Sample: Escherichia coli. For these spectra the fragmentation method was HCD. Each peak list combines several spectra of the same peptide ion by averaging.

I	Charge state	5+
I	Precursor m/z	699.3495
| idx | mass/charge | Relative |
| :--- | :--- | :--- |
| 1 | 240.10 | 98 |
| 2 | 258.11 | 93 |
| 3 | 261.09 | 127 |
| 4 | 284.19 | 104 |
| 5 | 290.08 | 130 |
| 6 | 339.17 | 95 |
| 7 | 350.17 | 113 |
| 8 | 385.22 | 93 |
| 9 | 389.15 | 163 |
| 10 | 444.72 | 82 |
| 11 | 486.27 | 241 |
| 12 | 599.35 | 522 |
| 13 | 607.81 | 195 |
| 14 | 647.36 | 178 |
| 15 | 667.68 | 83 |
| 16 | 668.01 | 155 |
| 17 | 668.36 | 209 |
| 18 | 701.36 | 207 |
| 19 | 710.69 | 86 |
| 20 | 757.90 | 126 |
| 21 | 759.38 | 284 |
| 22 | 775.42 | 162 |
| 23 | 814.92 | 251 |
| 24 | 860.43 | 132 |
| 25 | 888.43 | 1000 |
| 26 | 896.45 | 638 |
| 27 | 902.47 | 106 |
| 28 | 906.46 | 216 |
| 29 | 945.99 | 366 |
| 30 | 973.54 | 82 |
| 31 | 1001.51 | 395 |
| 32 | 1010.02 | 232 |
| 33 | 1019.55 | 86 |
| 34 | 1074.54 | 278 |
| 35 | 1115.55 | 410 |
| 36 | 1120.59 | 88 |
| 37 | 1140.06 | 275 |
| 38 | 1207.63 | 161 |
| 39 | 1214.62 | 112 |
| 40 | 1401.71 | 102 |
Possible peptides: {"RLDTLC[Carbamidomethyl]ELNVMEQVYNLGHSTIMQSAWKR": 0.99}
Backbone bonds with an ion: 21 of 28; Species: Escherichia coli; Order not fixed by the main ion series: R1-D3, G18-H19, S25-R29
Assigned peaks:
647.36	y5
775.42	y6 +Q
906.46	y7 +M
1019.55	y8 +I
1120.59	y9 +T
1207.63	y10 +S
1401.71	y12 +GH
701.36	y12^2
757.90	y13^2 +L
814.92	y14^2 +N
896.45	y15^2 +Y
945.99	y16^2 +V
1010.02	y17^2 +Q
1074.54	y18^2 +E
1140.06	y19^2 +M
385.22	b3 +RLD
486.27	b4 +T
599.35	b5 +L
759.38	b6 +C[Carbamidomethyl]
888.43	b7 +E
444.72	b7^2
1001.51	b8 +L
1115.55	b9 +N
1214.62	b10 +V
607.81	b10^2
860.43	a7
240.10	int EQ-H2O
258.11	int EQ
261.09	int ME
290.08	int C[Carbamidomethyl]E
389.15	int MEQ